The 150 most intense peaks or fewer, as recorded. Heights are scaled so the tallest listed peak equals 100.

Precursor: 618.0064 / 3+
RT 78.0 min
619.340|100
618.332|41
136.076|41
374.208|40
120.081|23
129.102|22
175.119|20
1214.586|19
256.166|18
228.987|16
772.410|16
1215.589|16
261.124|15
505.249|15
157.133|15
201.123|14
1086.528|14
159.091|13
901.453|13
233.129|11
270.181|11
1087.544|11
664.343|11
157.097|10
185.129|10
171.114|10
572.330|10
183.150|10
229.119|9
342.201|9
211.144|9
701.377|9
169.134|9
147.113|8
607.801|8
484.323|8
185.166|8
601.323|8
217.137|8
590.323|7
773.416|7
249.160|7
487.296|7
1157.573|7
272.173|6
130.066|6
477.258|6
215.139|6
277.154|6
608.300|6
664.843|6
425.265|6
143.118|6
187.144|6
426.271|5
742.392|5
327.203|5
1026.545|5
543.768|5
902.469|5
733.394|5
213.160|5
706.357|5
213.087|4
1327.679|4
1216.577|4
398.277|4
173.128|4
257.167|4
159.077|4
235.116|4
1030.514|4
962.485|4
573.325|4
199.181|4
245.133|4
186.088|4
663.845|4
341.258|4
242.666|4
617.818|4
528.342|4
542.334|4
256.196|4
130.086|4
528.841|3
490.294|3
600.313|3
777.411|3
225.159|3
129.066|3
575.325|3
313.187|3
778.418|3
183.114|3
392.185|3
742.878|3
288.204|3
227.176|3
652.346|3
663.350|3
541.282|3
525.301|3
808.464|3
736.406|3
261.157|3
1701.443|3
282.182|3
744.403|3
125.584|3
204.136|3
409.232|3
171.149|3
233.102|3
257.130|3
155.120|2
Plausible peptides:
  VGVLGVIGAGQEAEFHIR, probability 0.99
Molecular formula: C83H134N24O24
Calculated mass: 1851.0003 Da
Precursor mass error: -1.6 ppm
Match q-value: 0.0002
Stretches of unproven order: V1-G2, G5-V6, G10-Q11
Fragment ions:
120.081: F immonium
129.102: a2
157.097: b2
175.119: y1
186.088: internal GAG
256.166: b3
257.167: b3 iso1
270.181: internal GVL
288.204: y2
327.203: internal GVLG
425.265: y3
543.768: y9++
572.330: y4
607.801: y11++
608.300: y11++ iso1
664.343: y12++
664.843: y12++ iso1
701.377: y5
742.392: y14++
772.410: y6
773.416: y6 iso1
901.453: y7
1086.528: y9
1157.573: y10
1214.586: y11
1215.589: y11 iso1
1327.679: y12

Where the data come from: The digest was prepared with trypsin. Instrument = Orbitrap Exploris 480; fragmentation = HCD.